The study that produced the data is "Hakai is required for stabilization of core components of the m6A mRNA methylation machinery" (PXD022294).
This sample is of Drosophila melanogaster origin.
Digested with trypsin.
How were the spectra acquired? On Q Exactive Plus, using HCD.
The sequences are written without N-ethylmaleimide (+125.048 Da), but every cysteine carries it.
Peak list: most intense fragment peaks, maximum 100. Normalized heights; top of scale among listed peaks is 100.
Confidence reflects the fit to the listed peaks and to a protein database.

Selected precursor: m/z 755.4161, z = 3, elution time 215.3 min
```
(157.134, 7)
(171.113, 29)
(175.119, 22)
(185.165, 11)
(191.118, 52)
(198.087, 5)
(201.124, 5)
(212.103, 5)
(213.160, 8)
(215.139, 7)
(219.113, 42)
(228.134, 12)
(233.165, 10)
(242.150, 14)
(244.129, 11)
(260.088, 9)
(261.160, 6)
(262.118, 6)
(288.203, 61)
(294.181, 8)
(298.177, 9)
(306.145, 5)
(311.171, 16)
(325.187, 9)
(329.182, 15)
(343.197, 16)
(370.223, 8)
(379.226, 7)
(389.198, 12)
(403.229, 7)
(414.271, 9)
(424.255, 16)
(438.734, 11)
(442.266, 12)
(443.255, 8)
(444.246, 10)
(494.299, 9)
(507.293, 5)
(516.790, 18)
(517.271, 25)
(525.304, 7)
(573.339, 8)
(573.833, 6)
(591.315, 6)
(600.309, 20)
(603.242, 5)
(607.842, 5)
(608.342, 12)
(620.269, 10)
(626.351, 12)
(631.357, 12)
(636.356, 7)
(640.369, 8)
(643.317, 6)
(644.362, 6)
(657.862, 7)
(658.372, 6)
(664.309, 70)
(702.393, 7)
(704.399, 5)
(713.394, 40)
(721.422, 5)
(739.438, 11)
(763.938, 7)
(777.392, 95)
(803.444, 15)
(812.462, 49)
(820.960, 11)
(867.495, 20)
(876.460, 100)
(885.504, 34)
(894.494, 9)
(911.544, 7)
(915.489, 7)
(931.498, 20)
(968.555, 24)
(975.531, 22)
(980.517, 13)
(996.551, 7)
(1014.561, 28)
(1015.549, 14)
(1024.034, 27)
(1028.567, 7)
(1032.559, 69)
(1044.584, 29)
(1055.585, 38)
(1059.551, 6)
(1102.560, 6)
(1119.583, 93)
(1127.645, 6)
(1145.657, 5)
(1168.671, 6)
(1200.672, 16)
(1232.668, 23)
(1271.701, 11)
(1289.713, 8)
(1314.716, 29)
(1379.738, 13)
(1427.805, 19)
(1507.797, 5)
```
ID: VAGTITTLQFLSGVVLM(+15.99)NDIR
Chance of being right: 99%
Elemental formula: C100H170N26O31S; Error: +0.8 ppm; Bond coverage: 16 of 20; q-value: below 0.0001; Protein match: Sugar transporter SWEET (Dmel\CG7272, Q9VUN8); Location: 18-38; Taxon: Drosophila melanogaster; Observed mass: 2263.226 Da
Ion assignments:
y7: 876.46
y6: 777.39
y10: 1119.58
y5: 664.31
y2: 288.20
y7-CH4SO: 812.46
y6-CH4SO: 713.39
y10-CH4SO: 1055.59
b9: 885.50
b2: 171.11
b10-H2O: 1014.56
y4: 517.27
y9-CH4SO: 968.56
y8: 975.53
y1: 175.12
y5-CH4SO: 600.31
b9-H2O: 867.50
b4-H2O: 311.17
TLQ internal: 343.20
b5-H2O: 424.26
b4: 329.18
LQ internal: 242.15
b10-NH3: 1015.55
y12: 1379.74
b7-H2O: 626.35
b3: 228.13
b5: 442.27
y6²⁺: 389.20
VL-CO internal: 185.17
b8-H2O: 739.44
y7²⁺: 438.73
SGV internal: 244.13
b13-H2O: 1271.70
TTLQ internal: 444.25
FL-CO internal: 233.17
TLQ-H2O internal: 325.19
a5: 414.27
b13: 1289.71
VL internal: 213.16
b6-H2O: 525.30
TI internal: 215.14
y3: 403.23
FL internal: 261.16
y11-CH4SO: 1168.67
y10-NH3: 1102.56
b7: 644.36
b11-H2O: 1127.65
LS internal: 201.12
b11: 1145.66
y13: 1507.80
Probable second peptide in the scan: FASGDFNVINGVLQTAHSLFK (3+), giving b2 219.11, y2 294.18, b3 306.15, y4 494.30, y5 631.36, y6 702.39, y7 803.44, y8 931.50, y9 1044.58, y11 1200.67, y12 1314.72, y13 1427.81